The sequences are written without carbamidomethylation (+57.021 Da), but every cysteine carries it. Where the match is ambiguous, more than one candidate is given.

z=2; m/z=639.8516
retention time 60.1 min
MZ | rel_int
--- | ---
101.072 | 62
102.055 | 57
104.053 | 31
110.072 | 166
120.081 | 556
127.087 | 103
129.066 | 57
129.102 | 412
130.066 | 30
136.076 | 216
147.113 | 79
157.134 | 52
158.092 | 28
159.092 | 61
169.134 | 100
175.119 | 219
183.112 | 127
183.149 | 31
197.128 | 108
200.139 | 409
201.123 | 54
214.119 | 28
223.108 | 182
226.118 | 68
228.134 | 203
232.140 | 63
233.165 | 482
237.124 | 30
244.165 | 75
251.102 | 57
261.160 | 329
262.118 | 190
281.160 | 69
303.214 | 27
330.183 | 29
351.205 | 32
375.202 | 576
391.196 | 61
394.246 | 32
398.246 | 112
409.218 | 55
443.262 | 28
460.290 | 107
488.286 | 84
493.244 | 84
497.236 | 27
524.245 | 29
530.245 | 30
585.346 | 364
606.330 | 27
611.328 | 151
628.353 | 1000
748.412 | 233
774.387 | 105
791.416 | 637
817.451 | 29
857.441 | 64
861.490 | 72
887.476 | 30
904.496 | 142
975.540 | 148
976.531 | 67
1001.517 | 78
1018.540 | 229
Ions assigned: {"175.119": "y_1 +R", "232.140": "y_2 +G", "628.353": "y_5 +PQK[Carbamyl]", "791.416": "y_6 +Y", "904.496": "y_7 +I", "1018.540": "y_8 +N", "261.160": "b_2 +LF", "375.202": "b_3 +N", "488.286": "b_4 +I", "158.092": "y_1-NH3", "611.328": "y_5-NH3", "774.387": "y_6-NH3", "887.476": "y_7-NH3", "1001.517": "y_8-NH3", "233.165": "a_2", "460.290": "a_4", "200.139": "int(NI-CO)", "226.118": "int(PQ)", "228.134": "int(NI)", "262.118": "int(FN)", "391.196": "int(NIY)", "101.072": "imm Q", "120.081": "imm F", "136.076": "imm Y"}
Candidate sequences:
1) LFNIYPQK[Carbamyl]GR	fairly high
Molecular formula: C59H91N17O15
Explained intensity: 64%
Bonds covered: 6 of 9
From protein: dihydropyrimidinase (DPMN_006551, A0A9D4MVN4)
Species: Dreissena polymorpha
Observed mass: 1277.689 Da
Stretches of unproven order: L1-F2, P6-K8

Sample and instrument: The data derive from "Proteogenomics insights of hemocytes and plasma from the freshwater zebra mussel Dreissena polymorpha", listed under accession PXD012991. Sampled organism(s): Dreissena polymorpha. Proteins were subjected to digestion with trypsin. Instrument for these spectra: Q Exactive.